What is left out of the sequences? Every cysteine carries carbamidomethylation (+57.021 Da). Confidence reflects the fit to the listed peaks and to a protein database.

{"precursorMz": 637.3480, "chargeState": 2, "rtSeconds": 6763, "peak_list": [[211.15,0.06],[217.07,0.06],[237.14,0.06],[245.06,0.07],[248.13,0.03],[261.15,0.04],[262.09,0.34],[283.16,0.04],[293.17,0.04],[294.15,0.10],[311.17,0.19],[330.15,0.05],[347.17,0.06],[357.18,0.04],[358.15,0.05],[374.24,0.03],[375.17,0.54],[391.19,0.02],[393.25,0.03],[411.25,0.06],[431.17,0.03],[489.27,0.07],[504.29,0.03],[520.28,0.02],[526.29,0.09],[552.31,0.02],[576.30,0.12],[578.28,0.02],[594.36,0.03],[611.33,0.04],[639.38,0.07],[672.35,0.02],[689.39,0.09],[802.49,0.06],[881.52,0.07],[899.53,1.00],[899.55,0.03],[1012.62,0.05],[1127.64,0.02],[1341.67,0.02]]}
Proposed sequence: M[+15.9949]NIPLLSDLNK
Conf.: 0.99
Alternative assignments: none close
Modified residues: oxidation on M1
Molecular formula: C55H96N14O18S
Error: +5.2 ppm
Matched intensity: 77%
Cleavages seen: 6 of 10
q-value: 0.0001
Peak identities:
  899.53 y8
  375.17 b3
  262.09 b2
  311.17 b3-CH4SO
  576.30 y5
  526.29 internal PLLSD
  689.39 y6
  881.52 y8-H2O
  245.06 b2-NH3
  639.38 internal PLLSDL
  489.27 y4
  211.15 internal IP
  347.17 a3
  358.15 b3-NH3
  1012.62 y9
  374.24 y3
  672.35 y6-NH3

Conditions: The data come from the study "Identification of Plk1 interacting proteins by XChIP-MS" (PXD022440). Organism(s): Xenopus laevis. The sample: material: chromatin immunoprecipitate from sperm nuclei replicated in egg extract; extract: formaldehyde cross-linked chromatin immunoprecipitation, in-gel tryptic digest. enzyme=trypsin. Mass spectrometer used: TripleTOF 4600.